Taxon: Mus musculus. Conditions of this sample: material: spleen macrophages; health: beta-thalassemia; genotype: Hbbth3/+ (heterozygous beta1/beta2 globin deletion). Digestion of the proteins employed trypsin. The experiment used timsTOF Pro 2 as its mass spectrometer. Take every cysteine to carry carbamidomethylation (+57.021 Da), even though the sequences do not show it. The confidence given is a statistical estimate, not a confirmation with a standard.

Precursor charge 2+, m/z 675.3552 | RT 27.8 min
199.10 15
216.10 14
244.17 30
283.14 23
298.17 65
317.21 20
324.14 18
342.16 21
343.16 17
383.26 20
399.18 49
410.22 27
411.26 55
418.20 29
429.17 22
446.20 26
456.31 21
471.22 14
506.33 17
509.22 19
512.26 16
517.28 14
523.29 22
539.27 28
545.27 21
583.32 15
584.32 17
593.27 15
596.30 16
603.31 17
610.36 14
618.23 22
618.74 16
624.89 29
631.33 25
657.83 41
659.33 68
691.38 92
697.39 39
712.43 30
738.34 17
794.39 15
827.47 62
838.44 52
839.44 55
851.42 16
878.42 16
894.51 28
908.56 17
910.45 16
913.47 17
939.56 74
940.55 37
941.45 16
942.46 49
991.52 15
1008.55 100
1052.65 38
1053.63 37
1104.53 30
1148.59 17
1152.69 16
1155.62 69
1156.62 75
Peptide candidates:
  GHFGLFPANYVK	99%
Molecular formula: C66H92N16O15; Matched intensity: 41%; Bonds covered: 8 of 11; Protein match: Hematopoietic lineage cell-specific protein (Hcls1, P49710); Species: Mus musculus; Precursor neutral mass: 1348.696 Da; Residues whose order the peaks leave open: G1-H2, P7-A8, V11-K12
Interpreted peaks: {"y4": 523.29, "y6": 691.38, "y7": 838.44, "y9": 1008.55, "y10": 1155.62, "b3": 342.16, "b4": 399.18, "b5": 512.26, "b6": 659.33, "b9": 941.45, "b10": 1104.53, "y9-NH3": 991.52, "b3-H2O": 324.14, "a6": 631.33, "a9": 913.47, "int(PAN)": 283.14, "int(PANY)": 446.20, "int(PANYV)": 545.27, "y7 isotope": 839.44, "y10 isotope": 1156.62}